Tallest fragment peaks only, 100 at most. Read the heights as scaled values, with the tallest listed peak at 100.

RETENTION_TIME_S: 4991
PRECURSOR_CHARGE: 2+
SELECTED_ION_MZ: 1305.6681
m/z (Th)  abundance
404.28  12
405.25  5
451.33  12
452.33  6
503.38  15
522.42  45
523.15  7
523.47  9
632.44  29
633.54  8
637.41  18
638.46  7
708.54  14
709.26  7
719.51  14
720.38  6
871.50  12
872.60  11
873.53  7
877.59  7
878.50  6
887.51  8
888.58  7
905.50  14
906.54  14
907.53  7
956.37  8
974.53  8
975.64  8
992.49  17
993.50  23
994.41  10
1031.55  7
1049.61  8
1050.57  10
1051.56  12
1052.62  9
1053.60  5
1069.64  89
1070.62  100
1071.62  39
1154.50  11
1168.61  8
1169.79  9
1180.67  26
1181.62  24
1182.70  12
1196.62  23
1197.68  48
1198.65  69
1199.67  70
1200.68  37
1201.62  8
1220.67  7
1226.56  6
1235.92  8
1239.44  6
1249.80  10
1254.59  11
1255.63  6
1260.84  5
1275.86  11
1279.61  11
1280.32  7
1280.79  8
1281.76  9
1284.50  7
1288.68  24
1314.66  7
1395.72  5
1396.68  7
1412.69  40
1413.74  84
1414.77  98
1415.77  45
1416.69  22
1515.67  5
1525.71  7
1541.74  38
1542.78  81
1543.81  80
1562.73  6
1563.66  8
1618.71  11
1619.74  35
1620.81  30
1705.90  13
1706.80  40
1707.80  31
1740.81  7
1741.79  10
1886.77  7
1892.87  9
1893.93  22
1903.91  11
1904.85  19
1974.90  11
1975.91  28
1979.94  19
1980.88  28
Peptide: (+304.21)-VVESWSGFTDEPTYADAK(+304.21)
Confidence: very high, 99%
Mods: a TMTpro tag on the N-terminus and a TMTpro tag on K18; Precursor mass error: +2.7 ppm; Protein match: ATP synthase gamma chain (atpG, A0A291QG19); Residues: 134-151; Taxon: Streptomyces formicae; Order not fixed by the main ion series: T9-D10, P12-T13
Assigned peaks: 451.33 (y1), 522.42 (y2), 637.41 (y3), 708.54 (y4), 871.50 (y5), 1069.64 (y7), 1198.65 (y8), 1414.77 (y10), 1618.71 (y12), 1705.90 (y13), 404.28 (b1), 503.38 (b2), 632.44 (b3), 719.51 (b4), 905.50 (b5), 992.49 (b6), 1049.61 (b7), 1196.62 (b8), 1412.69 (b10), 1541.74 (b11), 1051.56 (y7-18), 1180.67 (y8-18), 1396.68 (y10-18), 887.51 (b5-18), 974.53 (b6-18), 1031.55 (b7-18), 1395.72 (b10-17), 877.59 (a5), 1168.61 (a8), 633.54 (b3 M+1), 638.46 (y3 M+1), 720.38 (b4 M+1), 1415.77 (y10 M+1)

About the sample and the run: Sample organism: Streptomyces formicae. Experimental condition: material: whole-cell biomass; medium: SFM agar; time: 5 days growth. The enzyme used for digestion was trypsin. Acquired on Orbitrap Eclipse with CID. MS2 resolution: low (0.5 m/z tolerance).